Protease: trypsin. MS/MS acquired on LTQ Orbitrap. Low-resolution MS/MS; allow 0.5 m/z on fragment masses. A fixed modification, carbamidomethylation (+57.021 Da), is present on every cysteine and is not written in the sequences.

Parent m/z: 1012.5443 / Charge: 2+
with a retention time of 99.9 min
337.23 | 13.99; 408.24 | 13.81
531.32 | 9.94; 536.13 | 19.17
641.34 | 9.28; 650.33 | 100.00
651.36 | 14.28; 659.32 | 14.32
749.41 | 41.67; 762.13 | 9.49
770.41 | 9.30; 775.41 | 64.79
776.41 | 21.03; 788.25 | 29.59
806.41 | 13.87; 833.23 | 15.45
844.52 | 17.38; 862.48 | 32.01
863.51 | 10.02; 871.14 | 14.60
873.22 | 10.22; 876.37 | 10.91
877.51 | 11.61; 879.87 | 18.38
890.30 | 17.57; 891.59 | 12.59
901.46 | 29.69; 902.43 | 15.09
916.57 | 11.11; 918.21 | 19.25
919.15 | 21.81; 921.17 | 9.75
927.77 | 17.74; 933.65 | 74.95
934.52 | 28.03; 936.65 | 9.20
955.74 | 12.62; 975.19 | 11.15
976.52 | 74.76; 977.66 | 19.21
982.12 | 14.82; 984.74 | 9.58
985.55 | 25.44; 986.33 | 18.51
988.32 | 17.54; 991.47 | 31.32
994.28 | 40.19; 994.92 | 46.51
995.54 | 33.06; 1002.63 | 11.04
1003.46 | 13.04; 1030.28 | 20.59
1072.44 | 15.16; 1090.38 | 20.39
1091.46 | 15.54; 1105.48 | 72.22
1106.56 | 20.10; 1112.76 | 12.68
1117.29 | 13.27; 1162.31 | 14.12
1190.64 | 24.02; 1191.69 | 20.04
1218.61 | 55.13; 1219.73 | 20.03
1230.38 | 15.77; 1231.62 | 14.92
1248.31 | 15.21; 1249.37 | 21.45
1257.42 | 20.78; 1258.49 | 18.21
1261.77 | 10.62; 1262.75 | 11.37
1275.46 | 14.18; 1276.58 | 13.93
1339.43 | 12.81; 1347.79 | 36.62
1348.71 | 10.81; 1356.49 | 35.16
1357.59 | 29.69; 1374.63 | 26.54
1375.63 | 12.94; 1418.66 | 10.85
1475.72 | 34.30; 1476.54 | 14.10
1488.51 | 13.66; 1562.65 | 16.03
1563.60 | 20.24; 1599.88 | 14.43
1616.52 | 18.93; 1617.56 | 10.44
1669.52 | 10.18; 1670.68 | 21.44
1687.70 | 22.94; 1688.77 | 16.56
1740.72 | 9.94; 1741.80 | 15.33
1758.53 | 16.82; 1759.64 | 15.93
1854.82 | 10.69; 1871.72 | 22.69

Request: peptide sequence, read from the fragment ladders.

The precursor sits at m/z 1012.5443 with charge 2+, so the neutral mass is 2023.074 Da.

y ladder (C-terminus first), start = water + proton (19.018):
y(n) 337.23: +318.21 = residues left unassigned
y(n) 408.24: +71.01 = A
y(n) 536.13: +127.89 = K/Q
y(n) 650.33: +114.20 = N
y(n) 749.41: +99.08 = V
y(n) 862.48: +113.07 = L/I
y(n) 976.52: +114.04 = N
y(n) 1105.48: +128.96 = E
y(n) 1218.61: +113.13 = L/I
y(n) 1347.79: +129.18 = E
y(n) 1418.66: +70.87 = A
y(n) 1475.72: +57.06 = G
y(n) 1562.65: +86.93 = S
Step from the final y ion to the whole peptide (MH+): 461.43 = residues left unassigned

The b series goes from the N-terminus, and its starting value is a proton (1.007):
b(n) 806.41: +805.40 = residues left unassigned
b(n) 1162.31: +355.90 = residues left unassigned
b(n) 1275.46: +113.15 = L/I
b(n) 1374.63: +99.17 = V
b(n) 1488.51: +113.88 = N
b(n) 1687.70: +199.19 = possibly A + K/Q
Subtract the last b ion from the whole peptide (MH+, less water): 318.37 = residues left unassigned

The steps fix [461.43]SGAELENLVN(K/Q)A[318.21], where a mass stands for residues that they leave open. I and L are not distinguished.

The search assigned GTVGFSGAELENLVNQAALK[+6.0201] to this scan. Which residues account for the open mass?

Gap 461.43 -> GTVGF (461.227)
Gap 318.21 -> ALK[+6.0201] (318.236)
Calculated mass 2023.068 Da; observed 2023.074 Da.

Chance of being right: 0.99
Fragment assignments: y6+ 650.33 | y18++ 933.65 | y9+ 976.52 | y10+ 1105.48 | y11+ 1218.61 | y7+ 749.41 | y12+ 1347.79 | y14+ 1475.72 | y8+ 862.48 | b10-H2O+ 901.46 | b9-H2O+ 788.25 | b14+ 1374.63 | b17+ 1687.70 | b17-NH3+ 1670.68 | y10+ 13C 1106.56 | y11+ 13C 1219.73 | y9+ 13C 977.66 | y5+ 536.13 | b17+ 13C 1688.77 | y15+ 1562.65 | b18-NH3+ 1741.80 | b10-H2O+ 13C 902.43 | b8-H2O+ 659.32 | y6+ 13C 651.36 | b13+ 1275.46 | b12+ 1162.31 | y14+ 13C 1476.54 | y3+ 337.23 | b13+ 13C 1276.58 | b9+ 806.41 | y4+ 408.24 | b15+ 1488.51 | parent-H2O++ 1003.46 | b14+ 13C 1375.63 | y13+ 1418.66 | y12+ 13C 1348.71 | b19-NH3+ 1854.82 | y8+ 13C 863.51 | b18-H2O+ 1740.72